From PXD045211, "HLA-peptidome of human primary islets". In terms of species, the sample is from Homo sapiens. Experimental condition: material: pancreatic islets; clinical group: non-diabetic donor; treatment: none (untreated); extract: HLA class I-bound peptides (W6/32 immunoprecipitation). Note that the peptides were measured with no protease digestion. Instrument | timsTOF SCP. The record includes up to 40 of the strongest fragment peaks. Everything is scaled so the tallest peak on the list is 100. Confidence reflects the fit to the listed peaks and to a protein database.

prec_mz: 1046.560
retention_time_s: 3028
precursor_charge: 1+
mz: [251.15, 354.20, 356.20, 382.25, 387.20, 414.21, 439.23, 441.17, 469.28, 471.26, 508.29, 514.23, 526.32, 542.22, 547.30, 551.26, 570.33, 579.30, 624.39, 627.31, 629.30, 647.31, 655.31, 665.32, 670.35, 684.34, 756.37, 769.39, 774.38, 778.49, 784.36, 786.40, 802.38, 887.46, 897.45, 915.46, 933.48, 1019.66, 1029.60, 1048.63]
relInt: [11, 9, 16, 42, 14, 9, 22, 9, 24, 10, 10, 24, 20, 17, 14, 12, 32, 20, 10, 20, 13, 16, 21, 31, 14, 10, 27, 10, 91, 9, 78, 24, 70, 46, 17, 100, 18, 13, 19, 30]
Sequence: FLTDTSHLL (prob. 99%)
Molecular formula: C48H75N11O15 | Calculated monoisotopic mass: 1045.5444 Da | Share of listed intensity explained: 61% | Bonds covered: 6 of 8 | Protein match: Nesprin-2 (SYNE2, Q8WXH0) | Residues: 5715-5723
Matched peaks: 251.15 = HL internal, 382.25 = y3, 439.23 = TSHL internal, 441.17 = DTSH internal, 469.28 = y4, 570.33 = y5, 647.31 = b6-H2O, 665.32 = b6, 774.38 = a7, 784.36 = b7-H2O, 786.40 = y7, 802.38 = b7, 887.46 = a8, 897.45 = b8-H2O, 915.46 = b8